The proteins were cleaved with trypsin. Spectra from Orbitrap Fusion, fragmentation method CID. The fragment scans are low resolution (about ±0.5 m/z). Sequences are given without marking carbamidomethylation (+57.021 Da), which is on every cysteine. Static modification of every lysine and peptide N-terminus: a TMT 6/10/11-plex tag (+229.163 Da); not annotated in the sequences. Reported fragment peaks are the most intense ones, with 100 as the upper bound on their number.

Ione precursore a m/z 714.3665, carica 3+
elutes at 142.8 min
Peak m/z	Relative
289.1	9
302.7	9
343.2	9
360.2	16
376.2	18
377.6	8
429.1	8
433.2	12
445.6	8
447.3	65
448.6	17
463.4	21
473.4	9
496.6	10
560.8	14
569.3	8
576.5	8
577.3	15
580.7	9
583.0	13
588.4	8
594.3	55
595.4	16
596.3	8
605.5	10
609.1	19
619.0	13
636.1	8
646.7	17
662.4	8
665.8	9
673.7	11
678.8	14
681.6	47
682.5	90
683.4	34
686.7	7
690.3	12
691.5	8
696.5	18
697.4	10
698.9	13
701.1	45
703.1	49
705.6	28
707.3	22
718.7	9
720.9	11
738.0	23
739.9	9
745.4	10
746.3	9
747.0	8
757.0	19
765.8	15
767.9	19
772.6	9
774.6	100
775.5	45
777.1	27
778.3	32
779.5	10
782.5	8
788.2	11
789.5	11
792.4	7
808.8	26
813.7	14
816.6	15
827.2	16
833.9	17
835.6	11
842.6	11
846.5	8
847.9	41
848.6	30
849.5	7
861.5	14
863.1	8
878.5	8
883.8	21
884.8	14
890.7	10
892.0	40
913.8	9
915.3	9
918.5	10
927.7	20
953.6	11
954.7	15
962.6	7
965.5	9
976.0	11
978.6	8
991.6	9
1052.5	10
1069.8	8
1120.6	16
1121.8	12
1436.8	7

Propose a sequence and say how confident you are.
- VFWTDLENEAIFSANR (0.99)

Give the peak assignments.
774.6 → b11++
682.5 → b9++
447.3 → y4
594.3 → y5
847.9 → b12++
778.3 → y7
707.3 → y6
833.9 → y14++
360.2 → y3
1120.6 → b7
595.4 → y5 iso1
690.3 → y12++ or y6-NH3
1121.8 → b7 iso1
745.4 → b4-H2O
779.5 → y7 iso1
991.6 → b6
289.1 → y2
878.5 → b5
662.4 → b3

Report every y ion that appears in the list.
y2, y3, y4, y5, y6, y7 and y14.

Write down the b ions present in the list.
b3, b5, b6, b7, b9, b11 and b12.

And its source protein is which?
Low-density lipoprotein receptor-related protein 8 (LRP8, Q14114), residues 641 to 656.

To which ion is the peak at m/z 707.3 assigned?
That's y6 at m/z 707.3, in other words the last 6 residues (IFSANR), charge 1+.